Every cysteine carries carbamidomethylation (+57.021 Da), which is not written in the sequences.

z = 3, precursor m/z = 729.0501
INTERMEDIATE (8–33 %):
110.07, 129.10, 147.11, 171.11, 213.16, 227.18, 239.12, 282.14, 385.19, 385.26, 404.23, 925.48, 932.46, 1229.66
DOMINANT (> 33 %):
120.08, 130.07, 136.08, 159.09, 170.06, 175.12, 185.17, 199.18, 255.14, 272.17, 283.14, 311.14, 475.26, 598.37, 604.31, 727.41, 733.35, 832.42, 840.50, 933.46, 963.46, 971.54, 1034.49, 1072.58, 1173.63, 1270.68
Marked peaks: y1 +R = 175.12, y4 +AGT = 404.23, y5 +A = 475.26, y6 +E = 604.31, y7 +E = 733.35, y8 +V = 832.42, y9 +M = 963.46, y10 +A = 1034.49, b2 +VL = 213.16, b8 = 925.48, a2 = 185.17
Likeliest peptide: VLNM[+15.9949]KPPEILAMVEEAAGTR [high]
Modifications: oxidation on M4
Elemental formula: C94H161N25O30S2
Precursor mass error: +0.1 ppm
Matched intensity: 27%
Protein's organism: Spodoptera frugiperda
Precursor neutral mass: 2184.128 Da
Residues the ladder does not order: V1-L2, N3-E8, A17-T19

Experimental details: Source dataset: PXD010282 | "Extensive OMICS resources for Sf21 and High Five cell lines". The study covers Spodoptera frugiperda and Trichoplusia ni. The sample: strain: Sf21; material: cells; extract: tryptic peptides, high pH reversed-phase prefractionated; method: MaxQuant Andromeda peak list, HCD FTMS. Enzyme: trypsin. Fragment m/z values are singly charged equivalents where a charge could be assigned, and as recorded otherwise.